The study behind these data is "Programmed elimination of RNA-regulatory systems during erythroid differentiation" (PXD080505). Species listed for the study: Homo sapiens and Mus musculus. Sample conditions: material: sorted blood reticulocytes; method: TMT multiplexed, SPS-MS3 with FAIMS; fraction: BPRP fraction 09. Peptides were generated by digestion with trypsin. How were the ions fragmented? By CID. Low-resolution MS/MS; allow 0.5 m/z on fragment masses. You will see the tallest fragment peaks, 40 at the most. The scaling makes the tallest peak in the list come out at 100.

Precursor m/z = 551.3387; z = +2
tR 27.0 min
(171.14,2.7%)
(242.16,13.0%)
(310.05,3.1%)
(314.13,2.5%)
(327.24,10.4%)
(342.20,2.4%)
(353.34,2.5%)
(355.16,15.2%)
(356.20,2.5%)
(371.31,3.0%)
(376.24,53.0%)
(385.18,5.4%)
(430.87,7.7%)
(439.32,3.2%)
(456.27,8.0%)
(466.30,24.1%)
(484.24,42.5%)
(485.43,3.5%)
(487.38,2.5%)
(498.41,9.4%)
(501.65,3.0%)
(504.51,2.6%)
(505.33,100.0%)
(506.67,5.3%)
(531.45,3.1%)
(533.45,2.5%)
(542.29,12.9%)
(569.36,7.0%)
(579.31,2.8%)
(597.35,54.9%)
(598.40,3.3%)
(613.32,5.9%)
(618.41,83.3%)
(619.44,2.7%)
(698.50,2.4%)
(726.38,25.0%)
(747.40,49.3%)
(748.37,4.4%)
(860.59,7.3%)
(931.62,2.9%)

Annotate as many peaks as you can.
376.24 = y1 +K(tmt); 505.33 = y2 +E; 618.41 = y3 +I; 747.40 = y4 +E; 860.59 = y5 +L; 430.87 = y5^2+; 931.62 = y6 +A; 171.14 = b2 +VA; 242.16 = b3 +A; 355.16 = b4 +L; 484.24 = b5 +E; 597.35 = b6 +I; 726.38 = b7 +E; 487.38 = y2-18; 579.31 = b6-18; 327.24 = a4; 456.27 = a5; 569.36 = a6; 466.30 = b5-18 or y6^2+; 542.29 = precursor-18^2+; 356.20 = b4 13C; 485.43 = b5 13C; 598.40 = b6 13C; 619.44 = y3 13C; 748.37 = y4 13C

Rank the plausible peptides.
{"VAALEIEK(tmt)": "confident"}

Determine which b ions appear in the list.
b2, b3, b4, b5, b6 and b7.

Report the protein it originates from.
Protein VAC14 homolog (VAC14, Q08AM6, Homo sapiens), residues 28 to 35; it is shared, with other genes numbering 1.

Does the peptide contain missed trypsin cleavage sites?
Zero missed sites.